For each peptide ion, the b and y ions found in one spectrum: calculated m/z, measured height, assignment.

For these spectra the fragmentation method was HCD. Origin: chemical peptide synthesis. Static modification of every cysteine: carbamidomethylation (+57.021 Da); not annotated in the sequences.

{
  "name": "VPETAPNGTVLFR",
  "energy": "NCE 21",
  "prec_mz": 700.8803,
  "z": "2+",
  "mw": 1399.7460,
  "mz_array": [175.12,197.13,322.19,326.17,427.22,435.27,452.26,487.77,498.26,534.34,595.31,602.82,635.39,651.35,709.35,806.45,867.42,903.50,966.49,974.54,1075.59,1204.63,1301.68],
  "intensity_array": [3,9,2,12,8,2,4,2,43,1,1,5,1,100,1,2,1,81,1,15,15,12,1],
  "label": ["y1","b2","y2","b3","b4","y3","y8^2+","y9^2+","b5","y4","b6","y11^2+","y5","y12^2+","b7","y7","b9","y8","b10","y9","y10","y11","y12"]
}

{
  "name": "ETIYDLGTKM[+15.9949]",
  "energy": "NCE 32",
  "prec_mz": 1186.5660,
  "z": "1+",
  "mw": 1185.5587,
  "mz_array": [166.05,231.10,294.15,344.18,395.20,452.22,507.24,565.30,622.27,680.33,735.36,792.38,843.39,893.43,1021.52],
  "intensity_array": [6,26,89,41,48,100,11,86,68,42,24,19,31,14,14],
  "label": ["y1","b2","y2","b3","y3","y4","b4","y5","b5","y6","b6","b7","y7","b8","b9"]
}

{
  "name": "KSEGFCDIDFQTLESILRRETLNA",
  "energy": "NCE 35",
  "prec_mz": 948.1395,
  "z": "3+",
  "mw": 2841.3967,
  "mz_array": [204.10,216.13,317.18,345.18,402.20,526.72,543.32,549.27,586.84,651.36,703.37,707.90,709.30,714.81,758.43,822.46,824.32,859.47,895.99,937.41,953.51,1010.05,1052.44,1067.56,1147.58,1148.57,1172.67,1221.11,1249.62,1314.14,1357.66],
  "intensity_array": [5,19,3,19,6,2,1,12,25,3,7,4,4,2,8,9,13,2,100,3,34,59,11,34,48,30,4,16,47,27,46],
  "label": ["y2","b2","y3","b3","b4","b9^2+","y9^2+","b5","y10^2+","y11^2+","y6","y12^2+","b6","b12^2+","y13^2+","y14^2+","b7","y7","y15^2+","b8","y16^2+","y17^2+","b9","y18^2+","y19^2+","b19^2+","y10","y20^2+","y21^2+","y22^2+","y23^2+"]
}

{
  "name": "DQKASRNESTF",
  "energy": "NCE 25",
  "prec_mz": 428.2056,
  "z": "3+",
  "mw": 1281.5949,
  "mz_array": [166.09,244.09,267.13,343.68,372.19,400.70,443.22,456.21,465.23,508.74,520.26,530.26,559.27,686.36,929.44,1016.48],
  "intensity_array": [100,22,10,1,6,2,4,1,15,31,3,1,44,2,1,1],
  "label": ["y1","b2","y2","b6^2+","b3","b7^2+","b4","y8^2+","b8^2+","b9^2+","y9^2+","b5","b10^2+","b6","b8","b9"]
}

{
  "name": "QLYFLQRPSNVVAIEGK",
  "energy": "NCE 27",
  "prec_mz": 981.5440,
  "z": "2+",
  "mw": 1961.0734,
  "mz_array": [147.11,204.13,242.15,333.18,405.21,446.26,517.30,552.28,616.37,624.33,665.37,673.86,723.40,758.92,779.44,793.42,815.46,860.97,879.98,908.49,949.53,1013.56,1169.66,1247.65,1297.72,1346.72,1410.81,1445.79,1516.83,1557.87,1629.91,1720.94,1758.95,1834.02],
  "intensity_array": [14,100,33,88,22,59,74,11,30,12,35,38,31,56,10,6,8,28,12,5,40,29,21,7,15,19,14,53,38,10,47,9,37,5],
  "label": ["y1","y2","b2","y3","b3","y4","y5","b4","y6","b10^2+","b5","b11^2+","b12^2+","b13^2+","y14^2+","b6","b14^2+","y15^2+","b15^2+","b16^2+","b7","y10","y11","b10","y12","b11","y13","b12","b13","y14","b14","y15","b15","y16"]
}

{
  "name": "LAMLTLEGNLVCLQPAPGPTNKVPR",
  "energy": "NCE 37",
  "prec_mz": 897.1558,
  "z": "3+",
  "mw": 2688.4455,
  "mz_array": [175.12,185.13,272.17,316.17,371.24,406.24,429.25,434.75,483.28,499.34,518.80,530.30,567.32,613.38,631.35,643.38,714.43,767.91,772.43,811.48,817.45,829.45,868.50,943.49,959.52,965.55,1036.59,1056.58,1131.11,1133.64,1261.70,1374.79,1534.82,1633.88],
  "intensity_array": [10,46,26,25,8,6,4,5,25,3,3,4,4,4,1,2,2,1,1,7,2,1,7,2,2,62,8,4,1,100,16,10,18,5],
  "label": ["y1","b2","y2","b3","y3","y7^2+","b4","y8^2+","y9^2+","y4","y10^2+","b5","y11^2+","y5","y12^2+","b6","y6","y14^2+","b7","y7","y15^2+","b8","y8","b9","y18^2+","y9","y10","b10","y21^2+","y11","y12","y13","y14","y15"]
}

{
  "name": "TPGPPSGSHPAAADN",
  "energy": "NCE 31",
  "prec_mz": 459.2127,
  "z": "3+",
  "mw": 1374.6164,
  "mz_array": [133.06,199.11,248.09,256.13,353.18,409.69,458.22,493.74,529.26,564.78,622.29,681.32,782.34,818.38],
  "intensity_array": [100,21,9,11,8,14,13,42,51,16,18,3,3,37],
  "label": ["y1","b2","y2","b3","b4","b9^2+","b10^2+","b11^2+","b12^2+","b13^2+","b14^2+","b8","y8","b9"]
}

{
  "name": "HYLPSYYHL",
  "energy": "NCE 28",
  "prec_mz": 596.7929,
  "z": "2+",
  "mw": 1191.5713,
  "mz_array": [132.10,269.16,301.13,390.19,414.21,432.22,531.25,595.29,598.30,682.32,761.36,779.37,892.46,924.43,1055.52],
  "intensity_array": [2,64,100,4,41,15,23,6,3,5,33,84,67,66,37],
  "label": ["y1","y2","b2","y6^2+","b3","y3","b8^2+","y4","b5","y5","b6","y6","y7","b7","y8"]
}

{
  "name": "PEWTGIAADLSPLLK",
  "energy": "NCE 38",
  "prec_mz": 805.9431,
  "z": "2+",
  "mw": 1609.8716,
  "mz_array": [147.11,227.10,260.20,373.28,413.18,470.33,514.23,557.37,571.25,670.45,684.34,755.37,785.48,826.41,856.51,927.55,941.44,1040.64,1097.66,1198.70,1384.78],
  "intensity_array": [18,100,29,5,27,92,10,24,12,13,7,5,10,9,15,29,4,4,20,14,7],
  "label": ["y1","b2","y2","y3","b3","y4","b4","y5","b5","y6","b6","b7","y7","b8","y8","y9","b9","y10","y11","y12","y13"]
}

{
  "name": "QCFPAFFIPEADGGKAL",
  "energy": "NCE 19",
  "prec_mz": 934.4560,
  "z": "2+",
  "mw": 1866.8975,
  "mz_array": [203.14,289.10,436.16,445.28,560.30,604.25,631.34,716.88,751.32,790.41,833.39,857.44,868.91,898.39,970.52,1011.48,1117.59,1264.66,1308.61,1432.75,1579.82],
  "intensity_array": [4,23,29,9,9,4,9,24,11,18,12,100,22,9,22,25,20,13,7,42,9],
  "label": ["y2","b2","b3","y5","y6","b5","y7","y14^2+","b6","y15^2+","b15^2+","y9","b16^2+","b7","y10","b8","y11","y12","b11","y14","y15"]
}